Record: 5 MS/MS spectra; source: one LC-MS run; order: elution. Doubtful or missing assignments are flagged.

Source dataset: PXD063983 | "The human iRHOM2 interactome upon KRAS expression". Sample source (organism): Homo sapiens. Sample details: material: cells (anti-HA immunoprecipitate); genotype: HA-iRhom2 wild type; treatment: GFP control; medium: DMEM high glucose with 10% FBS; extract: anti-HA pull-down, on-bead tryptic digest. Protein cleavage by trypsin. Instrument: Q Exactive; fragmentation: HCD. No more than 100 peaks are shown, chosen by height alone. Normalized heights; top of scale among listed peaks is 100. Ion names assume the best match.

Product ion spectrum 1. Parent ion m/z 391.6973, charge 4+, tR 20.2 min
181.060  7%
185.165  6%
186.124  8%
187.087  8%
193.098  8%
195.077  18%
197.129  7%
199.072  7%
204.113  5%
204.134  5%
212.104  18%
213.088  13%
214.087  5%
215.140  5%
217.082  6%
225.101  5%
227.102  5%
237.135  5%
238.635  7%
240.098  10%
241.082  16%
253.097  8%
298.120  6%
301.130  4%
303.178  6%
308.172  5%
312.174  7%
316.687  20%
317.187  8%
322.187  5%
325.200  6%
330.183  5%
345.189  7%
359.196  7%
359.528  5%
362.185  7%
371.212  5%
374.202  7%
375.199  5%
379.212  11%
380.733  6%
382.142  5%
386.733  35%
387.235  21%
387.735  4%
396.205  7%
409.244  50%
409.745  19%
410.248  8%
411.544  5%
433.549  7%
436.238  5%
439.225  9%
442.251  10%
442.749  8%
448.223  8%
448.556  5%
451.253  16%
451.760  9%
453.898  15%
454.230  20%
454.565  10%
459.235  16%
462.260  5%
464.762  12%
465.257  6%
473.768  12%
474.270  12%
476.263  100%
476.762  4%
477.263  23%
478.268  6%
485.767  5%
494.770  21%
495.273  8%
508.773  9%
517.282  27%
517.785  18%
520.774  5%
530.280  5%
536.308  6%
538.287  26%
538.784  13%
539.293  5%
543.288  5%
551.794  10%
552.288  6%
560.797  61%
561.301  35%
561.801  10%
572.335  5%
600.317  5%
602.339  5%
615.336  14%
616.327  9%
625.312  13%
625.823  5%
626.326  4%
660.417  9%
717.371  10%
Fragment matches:
322.19  y2 +FR
379.21  y3 +G
476.26  y4 +P
238.64  y4^2
316.69  y5^2 +R
409.24  y6^2 +K[Carbamidomethyl]
473.77  y7^2 +E
517.28  y8^2 +S
345.19  y8^3
560.80  y9^2 +S
374.20  y9^3
625.31  y10^2 +E
362.19  y3-NH3
459.24  y4-NH3
615.34  y5-NH3
308.17  y5-NH3^2
464.76  y7-H2O^2
465.26  y7-NH3^2
508.77  y8-NH3^2
551.79  y9-H2O^2
552.29  y9-NH3^2
298.12  b2-NH3
199.07  int(ES-H2O)
217.08  int(ES)
317.19  y5^2+i
409.75  y6^2+i
410.25  y6^2+2i
474.27  y7^2+i
477.26  y4+i
478.27  y4+2i
517.79  y8^2+i
561.30  y9^2+i
561.80  y9^2+2i
Assignment: WQESSEK[Carbamidomethyl]RPGFR
Confidence: 70%
Alternatives: none in contention

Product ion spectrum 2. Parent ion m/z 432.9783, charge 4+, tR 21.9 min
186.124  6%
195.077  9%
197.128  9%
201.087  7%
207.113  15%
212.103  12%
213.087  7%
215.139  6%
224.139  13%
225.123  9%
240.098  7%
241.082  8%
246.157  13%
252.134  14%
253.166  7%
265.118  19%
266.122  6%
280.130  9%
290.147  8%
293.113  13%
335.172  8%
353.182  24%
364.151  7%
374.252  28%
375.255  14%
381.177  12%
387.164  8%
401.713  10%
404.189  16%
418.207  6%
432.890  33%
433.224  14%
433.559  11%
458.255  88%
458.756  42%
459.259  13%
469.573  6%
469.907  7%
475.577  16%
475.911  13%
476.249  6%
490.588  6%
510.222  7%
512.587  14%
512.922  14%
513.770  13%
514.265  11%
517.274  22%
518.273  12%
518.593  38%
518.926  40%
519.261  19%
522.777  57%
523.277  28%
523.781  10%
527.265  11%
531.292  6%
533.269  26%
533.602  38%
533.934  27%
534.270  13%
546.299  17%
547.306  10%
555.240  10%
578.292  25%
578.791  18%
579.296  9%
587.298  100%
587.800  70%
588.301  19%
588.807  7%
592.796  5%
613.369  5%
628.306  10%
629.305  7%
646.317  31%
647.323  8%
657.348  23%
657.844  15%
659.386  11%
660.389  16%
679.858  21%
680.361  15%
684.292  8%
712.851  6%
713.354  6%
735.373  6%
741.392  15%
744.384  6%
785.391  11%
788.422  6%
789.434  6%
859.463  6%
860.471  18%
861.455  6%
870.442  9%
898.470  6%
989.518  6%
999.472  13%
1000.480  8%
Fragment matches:
290.15  y2 +DR
404.19  y3 +N
517.27  y4 +L
646.32  y5 +E
401.71  y6^2 +R
458.26  y7^2 +L
522.78  y8^2 +E
587.30  y9^2 +E
679.86  y10^2 +K[Carbamidomethyl]
744.38  y11^2 +E
387.16  y3-NH3
628.31  y5-H2O
785.39  y6-NH3
898.47  y7-NH3
513.77  y8-H2O^2
514.27  y8-NH3^2
578.29  y9-H2O^2
735.37  y11-H2O^2
224.14  b2-H2O
225.12  b2-NH3
353.18  b3-H2O
458.76  y7^2+i
459.26  y7^2+2i
518.27  y4+i
523.28  y8^2+i
523.78  y8^2+2i
578.79  y9-H2O^2+i
579.30  y9-H2O^2+2i
587.80  y9^2+i
588.30  y9^2+2i
588.81  y9^2+3i
629.31  y5-H2O+i
647.32  y5+i
680.36  y10^2+i
Assignment: LQEK[Carbamidomethyl]EELRELNDR
Confidence: 75%
Alternatives: none in contention

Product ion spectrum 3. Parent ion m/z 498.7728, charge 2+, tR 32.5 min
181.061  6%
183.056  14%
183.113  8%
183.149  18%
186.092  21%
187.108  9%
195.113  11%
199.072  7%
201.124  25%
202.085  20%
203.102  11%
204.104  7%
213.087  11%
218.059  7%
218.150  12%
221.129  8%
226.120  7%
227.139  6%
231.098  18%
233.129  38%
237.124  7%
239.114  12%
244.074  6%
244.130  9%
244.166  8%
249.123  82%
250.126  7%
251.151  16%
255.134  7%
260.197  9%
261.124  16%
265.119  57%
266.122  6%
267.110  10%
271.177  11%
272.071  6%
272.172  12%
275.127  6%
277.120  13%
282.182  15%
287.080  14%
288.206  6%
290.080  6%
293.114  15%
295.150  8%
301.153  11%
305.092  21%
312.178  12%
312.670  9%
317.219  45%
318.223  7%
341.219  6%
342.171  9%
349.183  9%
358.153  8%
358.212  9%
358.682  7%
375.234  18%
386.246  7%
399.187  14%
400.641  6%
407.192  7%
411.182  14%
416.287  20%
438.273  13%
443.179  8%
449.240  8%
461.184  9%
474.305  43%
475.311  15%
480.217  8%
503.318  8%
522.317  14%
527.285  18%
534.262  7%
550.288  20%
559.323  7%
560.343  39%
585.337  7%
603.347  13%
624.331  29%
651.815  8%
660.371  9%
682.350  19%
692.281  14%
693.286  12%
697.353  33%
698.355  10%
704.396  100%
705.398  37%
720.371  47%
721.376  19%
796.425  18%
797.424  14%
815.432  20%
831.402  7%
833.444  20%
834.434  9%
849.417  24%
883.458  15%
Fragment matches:
312.18  y2 +HR
449.24  y3 +H
550.29  y4 +T
697.35  y5 +F
349.18  y5^2
796.43  y6 +V
883.46  y7 +S
201.12  b2 +LS
295.15  y2-NH3
183.11  b2-H2O
282.18  b3-H2O
698.36  y5+i
797.42  y6+i
Assignment: LSVFTHHR
Confidence: 90%
Alternatives: none in contention
PTMs: none
Theoretical neutral mass: 995.5301 Da
Backbone bonds with an ion: 6 of 7
Order not shown by the fragments: H7-R8

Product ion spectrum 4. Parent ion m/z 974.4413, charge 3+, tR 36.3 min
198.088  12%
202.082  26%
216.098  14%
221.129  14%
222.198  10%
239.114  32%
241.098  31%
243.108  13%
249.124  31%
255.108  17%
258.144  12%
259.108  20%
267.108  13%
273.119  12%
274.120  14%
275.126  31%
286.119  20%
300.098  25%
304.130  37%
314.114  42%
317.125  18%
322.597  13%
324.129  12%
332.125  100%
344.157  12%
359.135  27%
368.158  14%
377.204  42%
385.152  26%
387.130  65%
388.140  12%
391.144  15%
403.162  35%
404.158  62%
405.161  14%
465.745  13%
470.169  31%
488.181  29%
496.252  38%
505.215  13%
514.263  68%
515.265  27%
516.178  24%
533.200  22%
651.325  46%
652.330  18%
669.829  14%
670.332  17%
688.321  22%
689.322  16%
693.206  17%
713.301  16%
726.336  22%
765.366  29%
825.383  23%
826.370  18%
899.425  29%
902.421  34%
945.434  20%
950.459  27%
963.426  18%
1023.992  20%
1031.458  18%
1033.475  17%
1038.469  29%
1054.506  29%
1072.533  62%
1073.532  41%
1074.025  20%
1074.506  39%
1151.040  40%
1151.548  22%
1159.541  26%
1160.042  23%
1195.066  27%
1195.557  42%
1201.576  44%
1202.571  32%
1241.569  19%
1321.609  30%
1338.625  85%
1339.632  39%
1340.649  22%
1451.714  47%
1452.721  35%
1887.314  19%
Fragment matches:
1023.99  y16^2
274.12  b2 +WS
403.16  b3 +E
825.38  b13^2
950.46  y15-H2O^2
385.15  b3-H2O
1338.63  b11-NH3
1339.63  b11-NH3+i
Assignment: WSEPNEEELIKFM[Oxidation]C[Carbamidomethyl]GEKQFSEER isolated at M+3
Confidence: 50%
Alternatives: none in contention

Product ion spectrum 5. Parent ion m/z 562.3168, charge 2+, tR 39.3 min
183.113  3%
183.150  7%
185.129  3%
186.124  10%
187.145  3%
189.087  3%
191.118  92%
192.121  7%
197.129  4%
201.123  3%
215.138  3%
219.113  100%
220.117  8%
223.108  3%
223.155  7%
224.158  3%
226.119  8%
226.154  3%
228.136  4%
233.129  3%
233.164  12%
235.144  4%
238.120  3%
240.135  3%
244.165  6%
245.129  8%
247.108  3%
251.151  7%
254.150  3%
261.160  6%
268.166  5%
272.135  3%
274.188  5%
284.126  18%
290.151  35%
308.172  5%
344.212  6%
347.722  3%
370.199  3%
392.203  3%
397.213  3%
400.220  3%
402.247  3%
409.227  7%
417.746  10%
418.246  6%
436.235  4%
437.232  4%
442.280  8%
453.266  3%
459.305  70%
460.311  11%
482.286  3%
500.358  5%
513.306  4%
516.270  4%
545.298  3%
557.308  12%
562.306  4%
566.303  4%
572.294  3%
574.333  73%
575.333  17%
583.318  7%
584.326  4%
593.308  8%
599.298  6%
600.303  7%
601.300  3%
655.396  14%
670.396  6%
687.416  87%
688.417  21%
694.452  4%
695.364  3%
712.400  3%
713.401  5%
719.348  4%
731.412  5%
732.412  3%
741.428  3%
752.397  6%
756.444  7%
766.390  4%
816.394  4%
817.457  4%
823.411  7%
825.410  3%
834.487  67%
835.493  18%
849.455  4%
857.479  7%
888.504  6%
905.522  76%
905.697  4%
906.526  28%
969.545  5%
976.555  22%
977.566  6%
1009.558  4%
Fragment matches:
274.19  y2 +VR
459.31  y3 +K[Carbamidomethyl]
574.33  y4 +D
687.42  y5 +I
344.21  y5^2
834.49  y6 +F
417.75  y6^2
905.52  y7 +A
453.27  y7^2
976.56  y8 +A
219.11  b2 +FA
290.15  b3 +A
442.28  y3-NH3
557.31  y4-NH3
670.40  y5-NH3
817.46  y6-NH3
888.50  y7-NH3
191.12  a2
233.16  int(FI-CO)
261.16  int(FI)
400.22  int(DK[Carbamidomethyl]V)
513.31  int(IDK[Carbamidomethyl]V)
192.12  a2+i
220.12  b2+i
418.25  y6^2+i
460.31  y3+i
575.33  y4+i
688.42  y5+i
835.49  y6+i
906.53  y7+i
977.57  y8+i
Assignment: FAAFIDK[Carbamidomethyl]VR
Confidence: 75%
Alternatives: none in contention